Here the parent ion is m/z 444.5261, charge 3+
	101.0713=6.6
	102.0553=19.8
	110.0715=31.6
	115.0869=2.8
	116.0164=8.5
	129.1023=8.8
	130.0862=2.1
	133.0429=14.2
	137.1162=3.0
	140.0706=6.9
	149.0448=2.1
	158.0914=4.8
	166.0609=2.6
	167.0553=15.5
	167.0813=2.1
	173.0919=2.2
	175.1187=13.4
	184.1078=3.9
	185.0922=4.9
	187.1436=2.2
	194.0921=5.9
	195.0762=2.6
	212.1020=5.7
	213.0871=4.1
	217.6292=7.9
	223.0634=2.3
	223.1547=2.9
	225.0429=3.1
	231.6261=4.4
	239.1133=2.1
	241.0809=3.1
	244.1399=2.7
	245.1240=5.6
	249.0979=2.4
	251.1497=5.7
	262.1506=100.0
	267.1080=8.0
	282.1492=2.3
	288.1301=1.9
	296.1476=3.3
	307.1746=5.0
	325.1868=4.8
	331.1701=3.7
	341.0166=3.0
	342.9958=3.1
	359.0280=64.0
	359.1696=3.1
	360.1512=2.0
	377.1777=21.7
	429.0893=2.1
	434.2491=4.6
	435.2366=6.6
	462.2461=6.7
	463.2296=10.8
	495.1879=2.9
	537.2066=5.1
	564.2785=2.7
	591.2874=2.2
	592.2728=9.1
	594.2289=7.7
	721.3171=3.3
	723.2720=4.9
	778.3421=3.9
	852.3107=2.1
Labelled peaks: 101.07 a1+ | 102.06 imm E | 110.07 imm H | 133.04 imm C(cam) | 158.09 y1-NH3+ | 175.12 y1+ | 212.10 b2-H2O+ | 213.09 b2-NH3+ | 223.15 int. IH-CO | 231.63 b4-H2O++ | 239.11 int. HE-CO | 244.14 y2-H2O+ | 245.12 y2-NH3+ | 249.10 int. HE-H2O | 251.15 int. IH | 262.15 y2+ | 267.11 int. HE | 296.15 b5-H2O++ | 325.19 b3-H2O+ | 359.17 y3-H2O+ | 360.15 y3-NH3+ | 377.18 y3+ | 462.25 b4-H2O+ | 463.23 b4-NH3+ | 495.19 y8++ | 537.21 y4+ | 591.29 b5-H2O+ | 592.27 b5-NH3+ | 594.23 y5+ | 721.32 b6-NH3+ | 723.27 y6+ | 778.34 b7-NH3+ | 852.31 y7+
Peptide call: QTIHEEGC[Carbamidomethyl]N[Deamidated]SR (high)
Modifications: carbamidomethylation on C8 and deamidation on N9
Theoretical neutral mass: 1330.5572 Da
Share of listed intensity explained: 63%
Species: Homo sapiens
Precursor neutral mass: 1330.556 Da
Residues the ladder does not order: Q1-I3

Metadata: The sample material stems from Homo sapiens. Experimental condition: material: eutopic endometrial stromal cells; method: SILAC spike-in standard, Q Exactive LC-MS/MS. Proteins were proteolysed with trypsin. Fragmentation used: HCD.